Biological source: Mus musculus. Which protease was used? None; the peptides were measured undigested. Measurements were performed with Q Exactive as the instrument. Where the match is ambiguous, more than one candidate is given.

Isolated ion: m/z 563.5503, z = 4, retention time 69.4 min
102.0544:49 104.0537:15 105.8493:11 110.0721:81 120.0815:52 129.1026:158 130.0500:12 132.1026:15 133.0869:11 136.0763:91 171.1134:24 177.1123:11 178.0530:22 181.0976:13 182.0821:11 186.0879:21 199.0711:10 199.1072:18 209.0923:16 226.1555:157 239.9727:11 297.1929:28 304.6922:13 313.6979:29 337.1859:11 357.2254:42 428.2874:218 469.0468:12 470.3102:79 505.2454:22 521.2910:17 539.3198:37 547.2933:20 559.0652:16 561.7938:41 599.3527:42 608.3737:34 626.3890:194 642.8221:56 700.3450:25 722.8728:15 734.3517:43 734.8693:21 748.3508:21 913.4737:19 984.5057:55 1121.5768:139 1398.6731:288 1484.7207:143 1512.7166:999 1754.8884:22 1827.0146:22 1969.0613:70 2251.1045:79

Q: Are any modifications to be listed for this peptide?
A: Modifications to report: none.

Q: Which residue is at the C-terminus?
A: L/I = leucine or isoleucine.

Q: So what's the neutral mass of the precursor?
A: Take the m/z, subtract 1.00728, multiply what remains by 4, and you get 2250.172 Da.

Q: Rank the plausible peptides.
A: RSLLEGQEAHYNNLPTPKAI [0.99]

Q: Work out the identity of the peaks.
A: 1512.7166 (b13), 1398.6731 (b12), 428.2874 (y4), 626.3890 (y6), 226.1555 (internal-PK), 1484.7207 (a13), 1121.5768 (b10), 136.0763 (imm Y), 110.0721 (imm H), 470.3102 (b4), 642.8221 (b11++), 984.5057 (b9), 102.0544 (imm E), 599.3527 (b5), 357.2254 (b3), 608.3737 (y6-H2O), 313.6979 (y6++), 297.1929 (internal-PKA), 171.1134 (internal-PT-CO), 505.2454 (internal-YNNL), 748.3508 (b13-NH3++), 186.0879 (internal-GQ), 913.4737 (b8), 199.1072 (internal-PT), 132.1026 (y1), 304.6922 (y6-H2O++), 181.0976 (internal-PT-H2O)

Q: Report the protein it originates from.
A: Keratin, type I cytoskeletal 19 (Krt19, P19001), residues 384 to 403.

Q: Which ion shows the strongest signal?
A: The peak at m/z 1512.7166 is b13: the first 13 residues (RSLLEGQEAHYNN), charge 1+.